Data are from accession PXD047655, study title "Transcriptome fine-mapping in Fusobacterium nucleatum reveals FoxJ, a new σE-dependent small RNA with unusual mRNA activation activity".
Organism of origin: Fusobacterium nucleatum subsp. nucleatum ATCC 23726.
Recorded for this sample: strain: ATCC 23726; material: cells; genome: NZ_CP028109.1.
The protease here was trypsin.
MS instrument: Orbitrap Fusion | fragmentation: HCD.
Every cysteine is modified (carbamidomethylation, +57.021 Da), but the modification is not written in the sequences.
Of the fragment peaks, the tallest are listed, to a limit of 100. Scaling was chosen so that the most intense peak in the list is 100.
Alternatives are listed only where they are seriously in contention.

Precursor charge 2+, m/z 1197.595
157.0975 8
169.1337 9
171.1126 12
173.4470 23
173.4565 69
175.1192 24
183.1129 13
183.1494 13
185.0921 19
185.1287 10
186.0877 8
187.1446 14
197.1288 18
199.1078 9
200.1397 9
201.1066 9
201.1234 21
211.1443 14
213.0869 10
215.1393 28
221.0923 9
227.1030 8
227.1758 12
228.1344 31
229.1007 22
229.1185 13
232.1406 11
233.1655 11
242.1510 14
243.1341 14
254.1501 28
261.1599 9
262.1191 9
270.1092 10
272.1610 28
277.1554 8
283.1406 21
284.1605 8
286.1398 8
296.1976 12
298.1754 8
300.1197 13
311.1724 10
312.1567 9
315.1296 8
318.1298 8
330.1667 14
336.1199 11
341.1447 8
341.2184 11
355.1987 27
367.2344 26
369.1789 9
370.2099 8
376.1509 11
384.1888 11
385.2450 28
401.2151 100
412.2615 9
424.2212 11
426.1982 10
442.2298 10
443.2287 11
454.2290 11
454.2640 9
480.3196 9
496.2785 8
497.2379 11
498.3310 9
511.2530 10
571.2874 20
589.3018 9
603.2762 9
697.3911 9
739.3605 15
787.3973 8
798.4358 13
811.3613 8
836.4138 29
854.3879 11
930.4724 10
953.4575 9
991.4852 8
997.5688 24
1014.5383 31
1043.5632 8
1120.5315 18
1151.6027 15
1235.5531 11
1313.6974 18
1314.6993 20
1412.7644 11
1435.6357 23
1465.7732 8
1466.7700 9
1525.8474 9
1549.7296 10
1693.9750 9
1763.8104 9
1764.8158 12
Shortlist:
1. GLTIFVNTLAEDEGFAISDPER - near certain, 99%
Modified residues: none
Share of listed intensity explained: 25%
Protein match: TPM domain-containing protein (HMPREF0397_0656, D5RBS1)
Residues: 48-69
Organism: Fusobacterium nucleatum
Order taken from the database: G1-L2, F5-V6, N7-L9, A10-E11, G14-F15, A16-I17, S18-D19, P20-E21
Assigned peaks: 171.1126 b2+, 175.1192 y1+, 254.1501 b3-H2O+, 272.1610 b3+, 300.1197 SDP internal, 367.2344 b4-H2O+, 384.1888 y3-NH3+, 385.2450 b4+, 401.2151 y3+, 603.2762 y5+, 787.3973 y7+, 991.4852 y9+, 1120.5315 y10+, 1235.5531 y11+, 1435.6357 y13+, 1763.8104 y16+, 1764.8158 y16+ 13C